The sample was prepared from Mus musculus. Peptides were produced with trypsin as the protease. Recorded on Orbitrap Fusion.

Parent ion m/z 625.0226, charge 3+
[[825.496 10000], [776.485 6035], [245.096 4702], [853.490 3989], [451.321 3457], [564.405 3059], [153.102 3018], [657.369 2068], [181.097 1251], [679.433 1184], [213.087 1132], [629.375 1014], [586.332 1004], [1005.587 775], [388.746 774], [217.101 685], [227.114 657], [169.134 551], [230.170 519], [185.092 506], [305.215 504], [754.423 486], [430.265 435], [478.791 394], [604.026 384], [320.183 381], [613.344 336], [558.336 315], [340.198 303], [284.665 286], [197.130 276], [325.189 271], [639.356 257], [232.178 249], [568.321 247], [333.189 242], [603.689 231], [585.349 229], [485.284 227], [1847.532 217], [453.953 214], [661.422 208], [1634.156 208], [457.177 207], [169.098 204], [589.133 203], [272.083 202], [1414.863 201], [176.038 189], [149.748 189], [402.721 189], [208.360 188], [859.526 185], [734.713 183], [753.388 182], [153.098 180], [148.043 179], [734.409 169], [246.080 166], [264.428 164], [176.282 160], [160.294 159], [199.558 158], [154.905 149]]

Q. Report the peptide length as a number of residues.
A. Residue count: 14.

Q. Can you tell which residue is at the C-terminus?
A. It is lysine (K).

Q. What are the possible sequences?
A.
- SRLQTAPVPM[Oxidation]PDLK[TMTpro], 98%

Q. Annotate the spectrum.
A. 169.098 (int AP), 169.134 (int PV-CO), 185.092 (int PD-CO), 197.130 (int PV), 213.087 (int PD), 217.101 (int PM[Oxidation]-CO), 227.114 (b2-NH3), 245.096 (int PM[Oxidation]), 284.665 (b5-H2O^2), 305.215 (cleaved tag), 320.183 (b6-H2O^2), 340.198 (b3-NH3), 388.746 (y4^2), 451.321 (y1), 457.177 (int PM[Oxidation]PD), 485.284 (b4), 558.336 (a5), 564.405 (y2), 568.321 (b5-H2O), 586.332 (b5), 603.689 (p-CH4SO^3), 604.026 (p-CH4SO^3 13C), 629.375 (a6), 639.356 (b6-H2O), 657.369 (b6), 661.422 (y3-H2O), 679.433 (y3), 754.423 (b7), 776.485 (y4), 825.496 (a8), 853.490 (b8), 859.526 (y5-CH4SO)